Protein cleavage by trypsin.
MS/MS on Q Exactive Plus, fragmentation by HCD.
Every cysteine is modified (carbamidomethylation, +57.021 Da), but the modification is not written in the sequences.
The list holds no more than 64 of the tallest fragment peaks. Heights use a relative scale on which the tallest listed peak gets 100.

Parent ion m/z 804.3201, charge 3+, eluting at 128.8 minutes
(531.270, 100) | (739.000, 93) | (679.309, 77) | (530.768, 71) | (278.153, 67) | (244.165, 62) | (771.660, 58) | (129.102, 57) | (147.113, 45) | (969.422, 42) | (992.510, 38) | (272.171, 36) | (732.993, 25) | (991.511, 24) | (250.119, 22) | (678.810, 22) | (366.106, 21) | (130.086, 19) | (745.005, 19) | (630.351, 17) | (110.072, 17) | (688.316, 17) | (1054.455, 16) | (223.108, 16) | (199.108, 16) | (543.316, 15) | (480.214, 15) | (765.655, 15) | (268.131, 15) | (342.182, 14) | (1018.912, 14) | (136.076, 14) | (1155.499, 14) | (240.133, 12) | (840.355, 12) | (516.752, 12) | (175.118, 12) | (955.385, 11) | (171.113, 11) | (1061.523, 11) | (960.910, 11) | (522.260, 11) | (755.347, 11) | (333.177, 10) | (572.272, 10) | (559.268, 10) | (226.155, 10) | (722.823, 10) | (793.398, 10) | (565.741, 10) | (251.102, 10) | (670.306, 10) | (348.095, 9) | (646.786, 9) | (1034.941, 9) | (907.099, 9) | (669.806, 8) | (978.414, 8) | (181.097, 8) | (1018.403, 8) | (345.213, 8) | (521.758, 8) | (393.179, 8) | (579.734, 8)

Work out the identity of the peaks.
147.113 y1
278.153 y2
393.179 y3
480.214 y4
840.355 y7
955.385 y8
1054.455 y9
1155.499 y10
646.786 y11²⁺
129.102 y1-H2O
130.086 y1-NH3
579.734 b9-H3PO4²⁺
1018.403 b17-H3PO4²⁺
771.660 p-H3PO4³⁺
110.072 immonium H
1018.912 b17-H3PO4²⁺ iso1

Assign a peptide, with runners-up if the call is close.
#1 RRVS[Phospho]S[Phospho]DEEHTVDSCISDMK (fairly high)

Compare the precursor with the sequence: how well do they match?
With a calculated m/z of 804.3183, the error comes to +2.2 ppm.

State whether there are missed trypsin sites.
Cleavage was missed after R1 and R2, for a total of 2.